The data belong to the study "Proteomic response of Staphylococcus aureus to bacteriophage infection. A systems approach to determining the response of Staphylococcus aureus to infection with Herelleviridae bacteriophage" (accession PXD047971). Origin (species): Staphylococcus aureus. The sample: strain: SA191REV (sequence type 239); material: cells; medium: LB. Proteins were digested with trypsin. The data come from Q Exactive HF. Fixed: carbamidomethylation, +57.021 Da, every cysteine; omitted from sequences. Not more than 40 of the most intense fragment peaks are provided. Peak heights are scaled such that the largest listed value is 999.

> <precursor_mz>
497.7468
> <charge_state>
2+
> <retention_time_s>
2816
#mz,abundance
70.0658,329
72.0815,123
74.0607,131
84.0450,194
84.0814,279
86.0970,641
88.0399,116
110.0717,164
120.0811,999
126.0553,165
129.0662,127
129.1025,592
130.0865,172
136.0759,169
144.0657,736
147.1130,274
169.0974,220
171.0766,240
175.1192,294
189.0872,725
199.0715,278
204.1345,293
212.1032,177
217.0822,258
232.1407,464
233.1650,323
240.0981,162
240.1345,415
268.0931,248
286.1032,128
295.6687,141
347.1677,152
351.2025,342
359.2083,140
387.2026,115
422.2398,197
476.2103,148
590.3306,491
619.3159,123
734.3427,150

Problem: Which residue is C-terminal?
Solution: Lysine, i.e. K.

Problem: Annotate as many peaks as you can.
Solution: 147.1130 y1+, 204.1345 y2+, 351.2025 y3+, 422.2398 y4+, 590.3306 y6+, 295.6687 y6++, 217.0822 b2+, 129.1025 y1-H2O+, 130.0865 y1-NH3+, 199.0715 b2-H2O+, 286.1032 b3-H2O+, 88.0399 a1+, 189.0872 a2+, 169.0974 internal PA, 240.1345 internal PAA, 387.2026 internal PAAF, 70.0658 imm(P), 74.0607 imm(T), 84.0814 imm(K-NH3), 120.0811 imm(F)

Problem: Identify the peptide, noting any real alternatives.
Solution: DTSTPAAFGK
Estimated confidence: 0.99

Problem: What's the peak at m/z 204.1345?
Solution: Ion y2+ is the peak at m/z 204.1345: the last 2 residues (GK), charge 1+.

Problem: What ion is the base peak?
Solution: The peak at m/z 120.0811 is imm(F): the immonium ion of phenylalanine.

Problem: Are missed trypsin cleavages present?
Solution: No missed sites.